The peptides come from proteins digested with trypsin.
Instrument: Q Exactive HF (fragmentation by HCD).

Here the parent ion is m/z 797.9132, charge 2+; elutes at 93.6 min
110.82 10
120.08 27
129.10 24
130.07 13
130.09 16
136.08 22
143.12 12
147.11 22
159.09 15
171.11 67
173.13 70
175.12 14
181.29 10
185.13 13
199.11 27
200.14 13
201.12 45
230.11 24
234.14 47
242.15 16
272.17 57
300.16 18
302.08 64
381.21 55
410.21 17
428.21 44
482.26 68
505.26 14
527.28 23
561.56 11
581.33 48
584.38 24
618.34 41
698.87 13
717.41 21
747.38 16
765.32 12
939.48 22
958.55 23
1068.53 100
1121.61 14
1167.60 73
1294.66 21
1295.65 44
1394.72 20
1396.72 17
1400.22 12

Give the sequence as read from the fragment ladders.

The precursor sits at m/z 797.9132 with charge 2+, so the neutral mass is 1593.812 Da.

y ions, from the C-terminus, starting at water plus a proton (19.018):
y1 147.11: +128.09 = K
y2 234.14: +87.03 = S
y3 381.21: +147.07 = F
y4 482.26: +101.05 = T
y5 581.33: +99.07 = V
y 939.48: +358.15 = a gap (residues unknown)
y 1068.53: +129.05 = E
y 1167.60: +99.07 = V
y 1295.65: +128.05 = Q
Intact peptide (MH+) less the final y ion: 299.17 = a gap, perhaps L/I + W

b series, N-terminal residue first, counted from a proton (1.007):
b2 199.11: +198.10 = a gap, perhaps P + T
b4 428.21: +229.10 = a gap, perhaps Q + T
b5 527.28: +99.07 = V

Given the precursor mass, the b ion at 199.11 and the y ion at 1295.65 break bonds that are 101.07 apart: T

These singly charged ions give only part of the sequence: (198.10 Da)TQVE(358.15 Da)VTFSK.

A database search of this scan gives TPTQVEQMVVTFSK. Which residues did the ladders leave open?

Gap 198.10 -> TP (198.100)
Gap 358.15 -> QMV (358.167)
Calculated mass 1593.807 Da; observed 1593.812 Da.

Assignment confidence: confident, 99%
Annotation:
| m/z | ion |
|---|---|
| 147.11 | y1 |
| 234.14 | y2 |
| 381.21 | y3 |
| 482.26 | y4 |
| 581.33 | y5 |
| 939.48 | y8 |
| 1068.53 | y9 |
| 1167.60 | y10 |
| 1295.65 | y11 |
| 1396.72 | y12 |
| 698.87 | y12++ |
| 747.38 | y13++ |
| 199.11 | b2 |
| 428.21 | b4 |
| 527.28 | b5 |
| 129.10 | y1-H2O |
| 130.09 | y1-NH3 |
| 410.21 | b4-H2O |
| 171.11 | a2 |
| 230.11 | internal TQ |
| 120.08 | F immonium |
Likely co-fragmented peptide: SLGSEYQIVLGDVSK, 2+, precursor 797.92. Ions: b2 201.12, y5 505.26, y6 618.34, y7 717.41, y13 1394.72